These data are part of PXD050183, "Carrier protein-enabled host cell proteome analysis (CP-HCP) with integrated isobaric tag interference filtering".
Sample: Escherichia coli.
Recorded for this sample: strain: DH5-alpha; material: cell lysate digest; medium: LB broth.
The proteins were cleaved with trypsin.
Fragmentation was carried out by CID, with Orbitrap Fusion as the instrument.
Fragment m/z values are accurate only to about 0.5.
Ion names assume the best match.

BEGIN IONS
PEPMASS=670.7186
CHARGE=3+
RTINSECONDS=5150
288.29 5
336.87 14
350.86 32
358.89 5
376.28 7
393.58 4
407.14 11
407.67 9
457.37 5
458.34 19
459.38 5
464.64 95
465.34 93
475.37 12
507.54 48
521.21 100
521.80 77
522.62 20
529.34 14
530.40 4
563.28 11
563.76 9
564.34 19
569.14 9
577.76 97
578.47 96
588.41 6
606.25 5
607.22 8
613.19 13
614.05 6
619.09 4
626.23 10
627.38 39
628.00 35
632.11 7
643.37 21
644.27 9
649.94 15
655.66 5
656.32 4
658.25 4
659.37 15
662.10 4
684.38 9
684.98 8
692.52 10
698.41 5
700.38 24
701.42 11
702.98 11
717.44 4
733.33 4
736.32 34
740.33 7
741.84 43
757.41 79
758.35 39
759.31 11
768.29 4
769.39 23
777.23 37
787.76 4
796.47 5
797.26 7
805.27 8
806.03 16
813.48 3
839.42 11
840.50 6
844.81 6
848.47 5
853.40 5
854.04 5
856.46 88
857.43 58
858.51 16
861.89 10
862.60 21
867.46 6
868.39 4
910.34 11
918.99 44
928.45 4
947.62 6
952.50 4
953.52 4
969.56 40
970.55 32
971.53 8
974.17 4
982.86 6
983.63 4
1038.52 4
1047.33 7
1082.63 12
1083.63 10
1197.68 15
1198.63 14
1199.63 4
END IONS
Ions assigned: 521.21: b_7++, 577.76: b_8++, 464.64: b_6++, 856.46: y_8, 757.41: y_7, 857.43: y_8 isotope, 918.99: b_15++, 741.84: b_11++, 969.56: y_9, 758.35: y_7 isotope, 627.38: b_9++, 777.23: b_12++, 350.86: b_4++, 970.55: y_9 isotope, 700.38: b_4, 643.37: y_6, 458.34: y_4, 1197.68: y_11, 1198.63: y_11 isotope, 529.34: y_5, 1082.63: y_10, 839.42: y_8-NH3, 701.42: b_4 isotope, 563.28: b_3, 407.14: b_5++, 1083.63: y_10 isotope, 861.89: b_14++, 684.38: b_10++, 644.27: y_6 isotope, 840.50: y_8-NH3 isotope, 288.29: y_2, 459.38: y_4 isotope, 530.40: y_5 isotope, 952.50: y_9-NH3, 928.45: b_6, 813.48: b_5
Peptide matches:
  (tmt)-EFGHIDILVNNAGLIR (99%)
Modifications: a TMT 6/10/11-plex tag on the N-terminus; Molecular formula: C88[13C]4H149N24[15N]O25; Monoisotopic mass: 2009.1261 Da; Precursor mass error: +3.9 ppm; Intensity explained: 55%; Bond coverage: 12 of 15; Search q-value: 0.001; Precursor neutral mass: 2009.134 Da